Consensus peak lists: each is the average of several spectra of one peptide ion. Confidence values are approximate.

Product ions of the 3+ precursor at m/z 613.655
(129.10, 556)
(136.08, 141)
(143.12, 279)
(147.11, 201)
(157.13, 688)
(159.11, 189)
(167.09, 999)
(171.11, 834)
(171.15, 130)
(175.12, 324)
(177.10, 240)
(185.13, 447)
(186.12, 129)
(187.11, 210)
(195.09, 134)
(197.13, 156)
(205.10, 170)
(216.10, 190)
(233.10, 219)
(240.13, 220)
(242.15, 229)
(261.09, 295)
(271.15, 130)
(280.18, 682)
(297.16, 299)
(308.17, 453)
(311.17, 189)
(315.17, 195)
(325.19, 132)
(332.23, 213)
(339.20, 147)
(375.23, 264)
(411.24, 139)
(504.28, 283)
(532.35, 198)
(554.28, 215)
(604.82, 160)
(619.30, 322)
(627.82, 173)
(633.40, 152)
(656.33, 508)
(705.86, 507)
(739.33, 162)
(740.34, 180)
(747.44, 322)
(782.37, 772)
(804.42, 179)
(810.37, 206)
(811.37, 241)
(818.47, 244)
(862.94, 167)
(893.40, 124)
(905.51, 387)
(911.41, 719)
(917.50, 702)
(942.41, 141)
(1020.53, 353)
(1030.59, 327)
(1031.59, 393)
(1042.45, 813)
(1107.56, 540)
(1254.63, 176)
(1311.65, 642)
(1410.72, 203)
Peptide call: LGASVVGFSDSAN(deam)TSLGKK, probability 0.90
Mods: deamidation on N13; Protein match: Aspartate carbamoyltransferase catalytic subunit (pyrB, P0A786); Protein's organism: Escherichia coli
Explained peaks: 171.11 [b2], 129.10 [y1-H2O], 619.30 [y12-H2O^2], 143.12 [a2], 242.15 [b3], 332.23 [y3], 147.11 [y1], 532.35 [y5], 311.17 [b4-H2O], 633.40 [y6]

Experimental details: Taxon: Escherichia coli. The fragmentation method was HCD.